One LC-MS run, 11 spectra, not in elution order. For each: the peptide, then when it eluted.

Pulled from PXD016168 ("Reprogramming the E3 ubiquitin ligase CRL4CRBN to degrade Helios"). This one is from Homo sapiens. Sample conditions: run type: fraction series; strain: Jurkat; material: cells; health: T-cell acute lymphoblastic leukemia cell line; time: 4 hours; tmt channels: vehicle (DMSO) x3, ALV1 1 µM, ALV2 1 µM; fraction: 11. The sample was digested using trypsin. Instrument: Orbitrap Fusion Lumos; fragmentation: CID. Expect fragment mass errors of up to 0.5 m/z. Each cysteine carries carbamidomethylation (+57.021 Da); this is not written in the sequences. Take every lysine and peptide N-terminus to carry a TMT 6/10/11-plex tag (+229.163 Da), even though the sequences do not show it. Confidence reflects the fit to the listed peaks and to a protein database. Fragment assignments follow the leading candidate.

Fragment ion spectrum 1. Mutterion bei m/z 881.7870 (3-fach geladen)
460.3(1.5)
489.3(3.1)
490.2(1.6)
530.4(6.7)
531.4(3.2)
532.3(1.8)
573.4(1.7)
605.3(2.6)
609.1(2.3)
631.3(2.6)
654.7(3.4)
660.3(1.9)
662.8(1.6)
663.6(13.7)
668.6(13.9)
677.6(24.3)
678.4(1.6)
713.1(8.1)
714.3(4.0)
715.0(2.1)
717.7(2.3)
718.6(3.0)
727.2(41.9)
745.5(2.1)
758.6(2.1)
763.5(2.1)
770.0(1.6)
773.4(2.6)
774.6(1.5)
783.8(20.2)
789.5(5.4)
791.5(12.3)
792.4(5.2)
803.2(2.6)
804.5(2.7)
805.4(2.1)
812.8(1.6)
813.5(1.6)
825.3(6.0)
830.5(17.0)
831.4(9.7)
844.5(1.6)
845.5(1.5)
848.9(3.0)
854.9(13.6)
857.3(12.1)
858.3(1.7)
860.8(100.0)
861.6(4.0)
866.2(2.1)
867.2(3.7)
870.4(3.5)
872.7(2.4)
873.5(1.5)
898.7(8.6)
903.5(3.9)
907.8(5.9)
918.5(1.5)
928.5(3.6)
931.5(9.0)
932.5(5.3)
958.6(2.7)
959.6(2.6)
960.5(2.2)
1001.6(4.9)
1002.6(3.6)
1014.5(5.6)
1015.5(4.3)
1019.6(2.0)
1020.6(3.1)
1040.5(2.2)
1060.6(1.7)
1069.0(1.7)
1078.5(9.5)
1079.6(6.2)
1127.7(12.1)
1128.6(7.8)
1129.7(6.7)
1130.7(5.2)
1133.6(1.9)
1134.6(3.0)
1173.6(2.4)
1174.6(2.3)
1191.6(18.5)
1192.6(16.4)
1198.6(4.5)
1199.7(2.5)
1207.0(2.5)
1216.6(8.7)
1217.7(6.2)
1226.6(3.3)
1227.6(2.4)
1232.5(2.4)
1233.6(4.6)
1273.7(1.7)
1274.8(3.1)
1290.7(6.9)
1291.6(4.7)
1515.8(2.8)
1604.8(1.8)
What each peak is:
460.3: b2
573.4: b3
605.3: y6
668.6: b10-H2O++
677.6: b10++
727.2: b11++
763.5: a5
773.4: b5-H2O
783.8: b12++
791.5: b5
792.4: b5 M+1
830.5: y8
831.4: y8 M+1
857.3: b13++
898.7: b14-H2O++
931.5: y9
932.5: y9 M+1
1001.6: b7
1002.6: b7 M+1
1078.5: y10
1079.6: y10 M+1
1127.7: b18++
1173.6: y11-H2O
1191.6: y11
1192.6: y11 M+1
1216.6: b9
1217.7: b9 M+1
1290.7: y12
1291.6: y12 M+1
Leading candidate: TELSMPIQSHVIM[Oxidation]TPQSQSAGR, 99%
Retention time: 80.8 min

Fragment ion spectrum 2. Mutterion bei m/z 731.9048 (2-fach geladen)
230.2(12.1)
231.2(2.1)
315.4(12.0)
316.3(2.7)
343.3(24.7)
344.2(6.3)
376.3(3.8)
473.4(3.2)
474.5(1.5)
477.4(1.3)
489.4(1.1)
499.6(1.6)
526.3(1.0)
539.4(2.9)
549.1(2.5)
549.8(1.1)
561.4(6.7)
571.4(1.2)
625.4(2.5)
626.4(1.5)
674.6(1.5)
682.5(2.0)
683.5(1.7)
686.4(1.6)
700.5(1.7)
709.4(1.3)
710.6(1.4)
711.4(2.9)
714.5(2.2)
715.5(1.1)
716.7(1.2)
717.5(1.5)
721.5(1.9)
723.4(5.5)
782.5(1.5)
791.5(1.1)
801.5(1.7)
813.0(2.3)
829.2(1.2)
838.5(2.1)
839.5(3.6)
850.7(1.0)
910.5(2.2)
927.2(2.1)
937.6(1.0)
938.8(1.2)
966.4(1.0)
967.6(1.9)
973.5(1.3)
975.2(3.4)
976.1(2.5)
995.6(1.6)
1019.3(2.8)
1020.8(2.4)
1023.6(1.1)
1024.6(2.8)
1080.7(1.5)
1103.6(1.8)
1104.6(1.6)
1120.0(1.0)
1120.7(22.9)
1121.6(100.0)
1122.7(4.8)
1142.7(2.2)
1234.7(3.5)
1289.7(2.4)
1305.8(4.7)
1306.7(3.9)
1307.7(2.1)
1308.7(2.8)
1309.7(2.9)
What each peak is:
315.4: a1
343.3: b1
625.4: b5
682.5: b6
838.5: y8
1120.7: y12
Leading candidate: LPGGAGPASGFFR, 99%
Retention time: 128.1 min

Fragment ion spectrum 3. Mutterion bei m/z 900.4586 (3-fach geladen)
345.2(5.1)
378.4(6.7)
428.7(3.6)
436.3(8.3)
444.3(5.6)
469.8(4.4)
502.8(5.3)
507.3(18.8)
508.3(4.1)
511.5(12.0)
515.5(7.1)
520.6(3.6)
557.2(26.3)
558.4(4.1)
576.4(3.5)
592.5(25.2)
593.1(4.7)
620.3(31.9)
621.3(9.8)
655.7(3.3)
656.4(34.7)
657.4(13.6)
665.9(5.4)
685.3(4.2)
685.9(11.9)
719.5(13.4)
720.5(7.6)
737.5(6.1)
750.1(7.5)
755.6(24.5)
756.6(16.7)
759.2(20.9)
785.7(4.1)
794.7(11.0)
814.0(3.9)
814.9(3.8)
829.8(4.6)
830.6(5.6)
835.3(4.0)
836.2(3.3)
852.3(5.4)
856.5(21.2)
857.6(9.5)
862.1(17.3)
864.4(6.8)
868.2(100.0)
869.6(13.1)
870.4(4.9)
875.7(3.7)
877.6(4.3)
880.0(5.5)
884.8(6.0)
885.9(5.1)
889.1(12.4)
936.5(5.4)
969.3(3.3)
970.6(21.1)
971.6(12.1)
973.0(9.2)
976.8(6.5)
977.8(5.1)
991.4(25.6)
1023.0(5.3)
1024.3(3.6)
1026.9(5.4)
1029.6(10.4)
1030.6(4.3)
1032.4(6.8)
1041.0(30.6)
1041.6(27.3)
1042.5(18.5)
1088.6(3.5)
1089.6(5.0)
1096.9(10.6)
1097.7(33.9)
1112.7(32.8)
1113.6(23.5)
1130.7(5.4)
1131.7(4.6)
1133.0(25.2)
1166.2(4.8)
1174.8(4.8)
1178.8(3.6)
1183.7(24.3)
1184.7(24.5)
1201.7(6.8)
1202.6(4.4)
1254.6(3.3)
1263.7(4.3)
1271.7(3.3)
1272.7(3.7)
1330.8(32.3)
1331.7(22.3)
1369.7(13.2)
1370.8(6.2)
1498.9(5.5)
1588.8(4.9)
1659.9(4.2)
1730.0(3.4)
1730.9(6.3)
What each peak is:
345.2: b1
436.3: y3
444.3: b2
507.3: y4
508.3: y4 M+1
592.5: y11++
620.3: y5
621.3: y5 M+1
656.4: b4
657.4: b4 M+1
719.5: y6
720.5: y6 M+1
737.5: b5-H2O
755.6: b5
759.2: b11++
794.7: b12++
856.5: y7
857.6: y7 M+1
869.6: b6
970.6: y8
971.6: y8 M+1
973.0: y17++
991.4: b16++
1029.6: b7
1030.6: b7 M+1
1041.0: b17++
1041.6: y9
1042.5: y9 M+1
1112.7: y10
1130.7: b8
1131.7: b8 M+1
1133.0: b19++
1183.7: y11 or b9-H2O
1184.7: b9-NH3
1201.7: b9
1202.6: b9 M+1
1330.8: b10
1331.7: b10 M+1
1369.7: y12
1370.8: y12 M+1
1730.0: b14
Leading candidate: DVLVVNCTAEWAAANHVLATCR, 99%
Retention time: 164.4 min

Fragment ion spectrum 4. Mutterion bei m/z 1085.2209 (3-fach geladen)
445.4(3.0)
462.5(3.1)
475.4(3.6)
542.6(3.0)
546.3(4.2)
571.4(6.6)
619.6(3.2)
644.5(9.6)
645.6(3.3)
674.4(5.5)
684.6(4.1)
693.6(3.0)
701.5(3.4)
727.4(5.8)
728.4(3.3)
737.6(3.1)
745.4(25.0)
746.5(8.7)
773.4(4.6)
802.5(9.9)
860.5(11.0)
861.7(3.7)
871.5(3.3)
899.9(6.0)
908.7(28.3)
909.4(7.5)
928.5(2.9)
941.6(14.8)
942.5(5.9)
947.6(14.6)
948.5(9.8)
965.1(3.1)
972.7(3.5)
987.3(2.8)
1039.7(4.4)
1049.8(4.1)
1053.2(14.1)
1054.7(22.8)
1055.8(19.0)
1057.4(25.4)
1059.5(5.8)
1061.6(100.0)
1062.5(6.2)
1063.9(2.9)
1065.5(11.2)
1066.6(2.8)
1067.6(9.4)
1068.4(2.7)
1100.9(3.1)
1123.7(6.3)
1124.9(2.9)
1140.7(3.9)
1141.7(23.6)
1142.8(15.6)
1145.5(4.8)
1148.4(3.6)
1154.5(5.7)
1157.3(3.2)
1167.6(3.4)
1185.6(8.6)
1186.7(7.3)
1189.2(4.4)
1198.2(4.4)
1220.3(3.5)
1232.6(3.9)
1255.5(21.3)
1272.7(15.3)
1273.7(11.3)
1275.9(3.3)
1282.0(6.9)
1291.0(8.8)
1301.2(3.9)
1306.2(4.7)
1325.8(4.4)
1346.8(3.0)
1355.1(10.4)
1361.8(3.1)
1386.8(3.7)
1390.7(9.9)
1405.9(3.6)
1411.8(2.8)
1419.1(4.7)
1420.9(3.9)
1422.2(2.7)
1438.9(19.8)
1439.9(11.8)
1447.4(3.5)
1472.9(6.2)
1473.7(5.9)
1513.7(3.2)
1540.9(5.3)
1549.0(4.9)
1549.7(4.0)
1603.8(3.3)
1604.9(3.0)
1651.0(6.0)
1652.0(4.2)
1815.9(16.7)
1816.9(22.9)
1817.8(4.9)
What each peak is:
445.4: b2
475.4: y4
546.3: y5
644.5: b4
645.6: b4 M+1
674.4: y6
727.4: b5-H2O
745.4: b5
746.5: b5 M+1
773.4: y7
802.5: y15++
860.5: y8
861.7: y8 M+1
908.7: y17++
941.6: b7
942.5: b7 M+1
947.6: y9
948.5: y9 M+1
965.1: y18++
1054.7: b8
1055.8: b8 M+1
1057.4: y20++
1067.6: y10-NH3
1123.7: b9-H2O
1141.7: b9
1142.8: b9 M+1
1157.3: y22++
1167.6: y11-H2O
1185.6: y11
1186.7: y11 M+1
1255.5: y24++
1272.7: y12
1273.7: y12 M+1
1291.0: b23++
1325.8: b11
1355.1: b24++
1420.9: b12-H2O
1438.9: b12
1439.9: b12 M+1
1447.4: b27++
1472.9: y14
1473.7: y14 M+1
1603.8: y15
1604.9: y15 M+1
1651.0: b14
1652.0: b14 M+1
1815.9: y17
1816.9: y17 M+1
Leading candidate: SQAQTPVLSPSLPDMSLSTHSSVQAGGWR, 99%
Retention time: 149.1 min

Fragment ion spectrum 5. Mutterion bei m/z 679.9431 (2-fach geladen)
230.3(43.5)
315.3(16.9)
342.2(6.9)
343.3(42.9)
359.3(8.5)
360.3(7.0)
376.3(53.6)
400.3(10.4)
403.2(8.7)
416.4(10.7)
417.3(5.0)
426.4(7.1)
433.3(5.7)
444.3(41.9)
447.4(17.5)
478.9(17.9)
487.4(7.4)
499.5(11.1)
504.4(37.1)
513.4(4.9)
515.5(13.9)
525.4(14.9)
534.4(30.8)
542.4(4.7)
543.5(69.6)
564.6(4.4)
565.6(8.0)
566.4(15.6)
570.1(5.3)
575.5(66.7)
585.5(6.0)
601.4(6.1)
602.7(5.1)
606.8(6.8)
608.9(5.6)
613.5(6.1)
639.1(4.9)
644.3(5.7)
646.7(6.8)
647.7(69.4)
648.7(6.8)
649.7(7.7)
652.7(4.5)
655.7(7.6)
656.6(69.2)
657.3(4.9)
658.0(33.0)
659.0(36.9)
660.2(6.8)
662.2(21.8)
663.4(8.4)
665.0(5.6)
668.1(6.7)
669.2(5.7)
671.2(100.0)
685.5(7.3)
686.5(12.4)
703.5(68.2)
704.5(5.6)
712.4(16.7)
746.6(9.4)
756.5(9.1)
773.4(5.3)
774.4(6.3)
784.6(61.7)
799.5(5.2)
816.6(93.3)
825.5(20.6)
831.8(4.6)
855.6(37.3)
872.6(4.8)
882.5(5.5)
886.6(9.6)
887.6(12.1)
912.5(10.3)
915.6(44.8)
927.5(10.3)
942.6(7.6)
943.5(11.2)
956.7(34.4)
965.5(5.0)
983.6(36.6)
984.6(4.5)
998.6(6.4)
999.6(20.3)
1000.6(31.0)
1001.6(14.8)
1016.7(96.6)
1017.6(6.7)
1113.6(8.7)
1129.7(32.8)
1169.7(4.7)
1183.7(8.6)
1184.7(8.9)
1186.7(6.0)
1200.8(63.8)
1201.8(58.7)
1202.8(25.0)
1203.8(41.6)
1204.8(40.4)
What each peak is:
315.3: a1
343.3: b1
359.3: y1-NH3
376.3: y1
416.4: a2
426.4: b2-H2O
444.3: b2
487.4: y2-NH3
504.4: y2
515.5: a3
525.4: b3-H2O
543.5: b3
575.5: y3
656.6: b4
671.2: prec-H2O++
685.5: y4-H2O
686.5: y4-NH3
703.5: y4
704.5: y4 M+1
784.6: b5
799.5: y5-NH3
816.6: y5
855.6: b6
915.6: y6
983.6: b7
984.6: b7 M+1
998.6: y7-H2O
999.6: y7-NH3
1016.7: y7
1017.6: y7 M+1
Leading candidate: LTVLQAQK, 99%
Retention time: 81.3 min

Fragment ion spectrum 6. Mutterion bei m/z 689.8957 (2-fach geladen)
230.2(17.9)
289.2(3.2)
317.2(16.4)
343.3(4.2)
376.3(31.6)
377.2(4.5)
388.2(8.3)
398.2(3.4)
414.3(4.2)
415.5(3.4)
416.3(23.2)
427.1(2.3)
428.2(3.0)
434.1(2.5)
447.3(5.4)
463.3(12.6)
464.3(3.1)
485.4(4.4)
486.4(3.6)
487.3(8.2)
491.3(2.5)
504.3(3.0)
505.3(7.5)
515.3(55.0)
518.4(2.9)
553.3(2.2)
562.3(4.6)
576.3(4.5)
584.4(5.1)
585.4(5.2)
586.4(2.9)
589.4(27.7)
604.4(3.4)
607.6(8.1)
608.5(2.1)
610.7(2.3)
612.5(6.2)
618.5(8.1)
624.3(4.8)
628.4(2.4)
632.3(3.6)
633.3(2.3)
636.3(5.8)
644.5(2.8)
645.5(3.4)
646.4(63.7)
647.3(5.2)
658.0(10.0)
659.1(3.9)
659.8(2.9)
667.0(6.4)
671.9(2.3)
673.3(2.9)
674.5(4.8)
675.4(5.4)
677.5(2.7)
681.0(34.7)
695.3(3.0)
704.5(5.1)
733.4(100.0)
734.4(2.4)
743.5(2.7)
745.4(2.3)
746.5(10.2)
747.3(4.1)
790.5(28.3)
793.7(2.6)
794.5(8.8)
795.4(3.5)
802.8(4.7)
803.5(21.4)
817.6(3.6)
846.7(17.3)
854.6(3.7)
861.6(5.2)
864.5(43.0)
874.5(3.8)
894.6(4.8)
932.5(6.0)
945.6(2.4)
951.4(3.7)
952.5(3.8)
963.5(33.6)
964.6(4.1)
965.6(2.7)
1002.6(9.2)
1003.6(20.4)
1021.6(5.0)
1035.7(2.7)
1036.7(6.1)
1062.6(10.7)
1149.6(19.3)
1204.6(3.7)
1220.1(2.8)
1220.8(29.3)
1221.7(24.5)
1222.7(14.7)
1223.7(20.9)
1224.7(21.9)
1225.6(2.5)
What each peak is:
289.2: a1
317.2: b1
376.3: y1
377.2: y1 M+1
388.2: a2
416.3: b2
487.3: a3 or y2-H2O
505.3: y2
515.3: b3
618.5: a4 or y3-H2O
628.4: b4-H2O
636.3: y3
646.4: b4
647.3: b4 M+1
681.0: prec-H2O++
733.4: y4
734.4: y4 M+1
743.5: b5
864.5: y5
874.5: b6
945.6: y6-H2O
963.5: y6
964.6: y6 M+1
1003.6: b7
1062.6: y7
Leading candidate: SVVMPMEK, 99%
Retention time: 79.7 min

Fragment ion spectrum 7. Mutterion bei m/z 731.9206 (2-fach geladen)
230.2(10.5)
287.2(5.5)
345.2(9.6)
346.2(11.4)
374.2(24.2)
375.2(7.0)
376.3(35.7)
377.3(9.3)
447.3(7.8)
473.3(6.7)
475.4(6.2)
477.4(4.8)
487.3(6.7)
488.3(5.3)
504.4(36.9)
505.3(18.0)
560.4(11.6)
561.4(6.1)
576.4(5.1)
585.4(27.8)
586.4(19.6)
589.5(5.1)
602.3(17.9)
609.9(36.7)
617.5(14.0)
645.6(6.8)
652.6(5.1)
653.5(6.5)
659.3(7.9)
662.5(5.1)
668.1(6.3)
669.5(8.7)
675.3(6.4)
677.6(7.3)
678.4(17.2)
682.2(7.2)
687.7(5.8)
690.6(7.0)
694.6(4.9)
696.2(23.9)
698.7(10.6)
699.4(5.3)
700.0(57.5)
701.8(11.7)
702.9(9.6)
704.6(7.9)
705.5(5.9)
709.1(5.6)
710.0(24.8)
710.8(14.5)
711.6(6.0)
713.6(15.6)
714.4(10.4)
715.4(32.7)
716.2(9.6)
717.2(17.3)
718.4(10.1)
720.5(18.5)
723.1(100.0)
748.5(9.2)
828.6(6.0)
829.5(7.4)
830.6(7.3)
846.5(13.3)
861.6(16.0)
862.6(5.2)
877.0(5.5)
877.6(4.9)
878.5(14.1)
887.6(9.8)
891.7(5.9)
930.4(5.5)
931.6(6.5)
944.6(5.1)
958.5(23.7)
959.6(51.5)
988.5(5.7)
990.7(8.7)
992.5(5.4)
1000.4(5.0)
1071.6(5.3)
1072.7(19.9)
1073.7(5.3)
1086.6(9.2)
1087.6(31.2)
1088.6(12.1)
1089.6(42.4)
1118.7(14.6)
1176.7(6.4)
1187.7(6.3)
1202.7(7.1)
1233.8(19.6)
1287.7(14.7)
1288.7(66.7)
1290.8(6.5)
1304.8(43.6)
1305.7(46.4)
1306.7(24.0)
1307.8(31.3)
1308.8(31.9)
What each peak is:
345.2: b1
376.3: y1
377.3: y1 M+1
473.3: b2
504.4: y2
585.4: b3-NH3
602.3: b3
617.5: y3
715.4: b4
716.2: b4 M+1
723.1: prec-H2O++
748.5: y4
828.6: b5-H2O
829.5: b5-NH3
846.5: b5
861.6: y5
862.6: y5 M+1
931.6: a6
959.6: b6
990.7: y6
1087.6: b7
1088.6: b7 M+1
1118.7: y7
Leading candidate: DQELMLQK, 99%
Retention time: 70.1 min

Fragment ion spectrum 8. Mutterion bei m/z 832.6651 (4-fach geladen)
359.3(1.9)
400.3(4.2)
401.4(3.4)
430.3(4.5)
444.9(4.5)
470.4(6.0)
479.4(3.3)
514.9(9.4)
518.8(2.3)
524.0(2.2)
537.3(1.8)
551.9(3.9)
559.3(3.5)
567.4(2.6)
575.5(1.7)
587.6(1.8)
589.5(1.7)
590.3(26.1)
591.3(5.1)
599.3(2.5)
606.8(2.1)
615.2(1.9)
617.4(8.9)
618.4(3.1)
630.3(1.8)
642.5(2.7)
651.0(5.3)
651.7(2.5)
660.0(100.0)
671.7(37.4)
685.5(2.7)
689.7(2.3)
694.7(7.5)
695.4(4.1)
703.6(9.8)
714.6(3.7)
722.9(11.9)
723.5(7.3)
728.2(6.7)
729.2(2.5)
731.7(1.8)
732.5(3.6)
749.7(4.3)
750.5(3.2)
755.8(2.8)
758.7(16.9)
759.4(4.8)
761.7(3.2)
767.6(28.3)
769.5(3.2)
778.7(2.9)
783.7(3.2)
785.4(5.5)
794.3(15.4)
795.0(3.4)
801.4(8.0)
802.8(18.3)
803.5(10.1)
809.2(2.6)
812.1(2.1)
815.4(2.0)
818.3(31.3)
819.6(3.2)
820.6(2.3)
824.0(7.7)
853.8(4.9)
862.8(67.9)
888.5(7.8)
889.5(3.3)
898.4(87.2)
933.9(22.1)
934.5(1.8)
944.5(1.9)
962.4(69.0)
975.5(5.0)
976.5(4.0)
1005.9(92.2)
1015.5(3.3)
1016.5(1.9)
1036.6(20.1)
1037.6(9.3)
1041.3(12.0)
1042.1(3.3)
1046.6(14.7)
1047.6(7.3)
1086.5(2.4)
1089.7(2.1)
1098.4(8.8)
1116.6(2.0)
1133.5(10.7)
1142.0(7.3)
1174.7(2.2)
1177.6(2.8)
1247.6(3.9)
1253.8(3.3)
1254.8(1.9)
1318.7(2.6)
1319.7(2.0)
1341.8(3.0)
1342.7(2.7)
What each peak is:
400.3: y3
430.3: b2
537.3: y4
590.3: b3
591.3: b3 M+1
660.0: b11++
671.7: y12++
703.6: b12++
767.6: b14++
801.4: b5
802.8: b15++
862.8: y16++
888.5: b6
889.5: b6 M+1
898.4: y17++
933.9: y18++
962.4: y19++
975.5: b7
1005.9: y20++
1036.6: y9
1037.6: y9 M+1
1041.3: y21++
1046.6: b8
1047.6: b8 M+1
1098.4: y22++
1133.5: b9
1247.6: b10
1318.7: b11
1319.7: b11 M+1
1341.8: y12
1342.7: y12 M+1
Leading candidate: EACPNSSASNASGAAAPTLPAHPSTLTHPQR, 99%
Retention time: 37.1 min

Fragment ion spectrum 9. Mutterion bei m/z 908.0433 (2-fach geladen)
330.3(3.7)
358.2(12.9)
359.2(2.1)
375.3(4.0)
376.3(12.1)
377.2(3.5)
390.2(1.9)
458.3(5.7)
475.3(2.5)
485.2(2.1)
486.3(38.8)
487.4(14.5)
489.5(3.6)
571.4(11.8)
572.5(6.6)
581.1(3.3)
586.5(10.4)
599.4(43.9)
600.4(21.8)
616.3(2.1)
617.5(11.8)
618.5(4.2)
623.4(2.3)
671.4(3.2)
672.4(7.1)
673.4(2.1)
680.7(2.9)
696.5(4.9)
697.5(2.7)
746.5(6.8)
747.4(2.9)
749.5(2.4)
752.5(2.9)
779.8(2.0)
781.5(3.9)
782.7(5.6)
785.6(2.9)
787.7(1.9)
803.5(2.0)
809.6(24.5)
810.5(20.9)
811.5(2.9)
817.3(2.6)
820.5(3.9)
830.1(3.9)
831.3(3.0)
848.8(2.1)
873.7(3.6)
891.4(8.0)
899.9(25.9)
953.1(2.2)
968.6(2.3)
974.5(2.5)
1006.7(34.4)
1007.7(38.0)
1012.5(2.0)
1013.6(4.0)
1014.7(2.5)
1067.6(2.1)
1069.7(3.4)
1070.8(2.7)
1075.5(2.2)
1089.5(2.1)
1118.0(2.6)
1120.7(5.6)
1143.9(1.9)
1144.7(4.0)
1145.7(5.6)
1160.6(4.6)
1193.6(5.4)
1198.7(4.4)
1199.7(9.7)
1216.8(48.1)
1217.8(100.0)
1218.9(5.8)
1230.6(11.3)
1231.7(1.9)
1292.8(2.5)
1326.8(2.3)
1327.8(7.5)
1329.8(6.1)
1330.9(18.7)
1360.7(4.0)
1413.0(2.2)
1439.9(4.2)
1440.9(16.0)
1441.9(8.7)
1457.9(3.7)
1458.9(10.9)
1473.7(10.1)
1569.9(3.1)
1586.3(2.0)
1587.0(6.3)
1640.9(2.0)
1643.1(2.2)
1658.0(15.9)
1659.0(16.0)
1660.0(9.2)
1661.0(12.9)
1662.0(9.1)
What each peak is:
330.3: a1
358.2: b1
376.3: y1
377.2: y1 M+1
458.3: a2
486.3: b2
487.4: b2 M+1
489.5: y2
571.4: a3
599.4: b3
617.5: y3
618.5: y3 M+1
696.5: b4
697.5: b4 M+1
746.5: y4
747.4: y4 M+1
781.5: a5
809.6: b5
1006.7: y6
1069.7: b7
1070.8: b7 M+1
1198.7: b8
1199.7: y8-NH3
1216.8: y8
1326.8: b9
1329.8: y9
1440.9: y10-NH3
1441.9: y10-NH3 M+1
1457.9: y10
Leading candidate: QQLPLPYEQLK, 99%
Retention time: 134.3 min

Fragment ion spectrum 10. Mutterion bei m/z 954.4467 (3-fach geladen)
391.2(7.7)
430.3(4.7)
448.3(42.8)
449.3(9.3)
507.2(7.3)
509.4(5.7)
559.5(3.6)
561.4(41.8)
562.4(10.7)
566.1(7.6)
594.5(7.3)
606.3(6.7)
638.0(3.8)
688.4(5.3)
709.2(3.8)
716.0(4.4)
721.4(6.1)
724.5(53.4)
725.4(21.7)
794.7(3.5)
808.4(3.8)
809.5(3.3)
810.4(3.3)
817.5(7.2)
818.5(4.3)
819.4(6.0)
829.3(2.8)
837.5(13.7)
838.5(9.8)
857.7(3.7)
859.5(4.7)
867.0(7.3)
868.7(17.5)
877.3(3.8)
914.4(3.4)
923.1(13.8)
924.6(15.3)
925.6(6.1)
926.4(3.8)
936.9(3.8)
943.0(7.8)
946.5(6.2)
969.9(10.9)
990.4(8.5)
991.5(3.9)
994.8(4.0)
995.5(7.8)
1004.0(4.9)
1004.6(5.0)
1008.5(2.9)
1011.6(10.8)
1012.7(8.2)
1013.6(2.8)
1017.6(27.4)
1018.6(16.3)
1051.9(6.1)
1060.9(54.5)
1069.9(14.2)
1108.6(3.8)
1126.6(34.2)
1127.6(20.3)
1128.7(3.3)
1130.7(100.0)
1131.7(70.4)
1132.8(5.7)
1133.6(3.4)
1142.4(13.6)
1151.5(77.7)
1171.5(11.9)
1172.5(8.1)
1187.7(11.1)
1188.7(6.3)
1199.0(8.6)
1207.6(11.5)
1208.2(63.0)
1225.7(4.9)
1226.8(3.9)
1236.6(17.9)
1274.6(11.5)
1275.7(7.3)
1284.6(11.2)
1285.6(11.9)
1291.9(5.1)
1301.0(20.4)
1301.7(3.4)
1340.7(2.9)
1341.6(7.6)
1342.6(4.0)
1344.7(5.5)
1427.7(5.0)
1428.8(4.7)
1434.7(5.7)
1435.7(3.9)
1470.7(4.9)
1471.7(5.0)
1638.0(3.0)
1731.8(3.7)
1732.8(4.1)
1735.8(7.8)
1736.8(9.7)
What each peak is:
391.2: y3
448.3: y4
449.3: y4 M+1
559.5: b3
561.4: y5
562.4: y5 M+1
688.4: b4
724.5: y6
725.4: y6 M+1
794.7: y14++
817.5: b5
818.5: b5 M+1
837.5: y7
868.7: b14++
923.1: y17++
924.6: y8
925.6: y8 M+1
946.5: b6
969.9: b16++
1011.6: y9
1012.7: y9 M+1
1017.6: b7
1018.6: b7 M+1
1060.9: b18-H2O++
1069.9: b18++
1108.6: y10-H2O
1126.6: y10
1127.6: y10 M+1
1130.7: b8
1131.7: b8 M+1
1151.5: b19++
1187.7: b9
1188.7: b9 M+1
1207.6: b20++ or y22-H2O++
1225.7: y11
1226.8: y11 M+1
1274.6: b10
1275.7: b10 M+1
1301.0: b22++
1340.7: y12
1427.7: y13
1428.8: y13 M+1
1434.7: b11
1435.7: b11 M+1
1731.8: y16
1732.8: y16 M+1
1735.8: b14
1736.8: b14 M+1
Leading candidate: TVEEEEAIGSCSDVDSSLYLGESR, 99%
Retention time: 115.6 min

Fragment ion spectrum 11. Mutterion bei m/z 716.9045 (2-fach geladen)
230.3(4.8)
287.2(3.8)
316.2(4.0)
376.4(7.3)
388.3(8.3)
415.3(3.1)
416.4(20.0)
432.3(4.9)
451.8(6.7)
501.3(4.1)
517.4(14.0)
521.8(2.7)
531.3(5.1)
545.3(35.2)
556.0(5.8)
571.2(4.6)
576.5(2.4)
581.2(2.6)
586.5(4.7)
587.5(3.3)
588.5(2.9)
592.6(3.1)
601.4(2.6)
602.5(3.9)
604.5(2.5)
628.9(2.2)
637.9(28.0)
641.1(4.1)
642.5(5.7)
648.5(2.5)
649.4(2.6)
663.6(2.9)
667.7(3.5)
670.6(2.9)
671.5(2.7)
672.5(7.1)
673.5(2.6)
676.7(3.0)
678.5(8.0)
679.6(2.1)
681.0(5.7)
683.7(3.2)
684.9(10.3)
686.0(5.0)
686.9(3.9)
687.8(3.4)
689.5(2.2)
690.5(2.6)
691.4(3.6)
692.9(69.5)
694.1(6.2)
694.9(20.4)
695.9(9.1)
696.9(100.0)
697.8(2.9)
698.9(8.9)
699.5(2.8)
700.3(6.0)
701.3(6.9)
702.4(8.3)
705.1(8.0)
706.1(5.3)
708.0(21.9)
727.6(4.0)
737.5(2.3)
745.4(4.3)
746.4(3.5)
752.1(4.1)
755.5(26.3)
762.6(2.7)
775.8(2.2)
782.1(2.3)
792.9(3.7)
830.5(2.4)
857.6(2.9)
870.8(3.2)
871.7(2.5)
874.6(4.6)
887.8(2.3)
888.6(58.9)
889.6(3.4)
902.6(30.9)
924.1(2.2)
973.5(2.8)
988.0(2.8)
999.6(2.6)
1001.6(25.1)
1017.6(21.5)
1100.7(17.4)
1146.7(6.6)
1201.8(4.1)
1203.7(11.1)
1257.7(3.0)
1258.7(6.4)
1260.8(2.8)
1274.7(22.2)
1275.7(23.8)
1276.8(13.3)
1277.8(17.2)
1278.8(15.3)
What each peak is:
287.2: b1
316.2: y3-NH3
388.3: a2
415.3: y4-NH3
416.4: b2
432.3: y4
517.4: a3
531.3: y5
545.3: b3
642.5: b4
678.5: y6
679.6: y6 M+1
708.0: prec-H2O++
737.5: b5-H2O
755.5: b5
874.6: a6
888.6: y8
889.6: y8 M+1
902.6: b6
999.6: y9-H2O
1001.6: b7
1017.6: y9
1100.7: b8
1146.7: y10
1201.8: b9
1258.7: b10
Leading candidate: GEEPIFVVTGR, 99%
Retention time: 92.0 min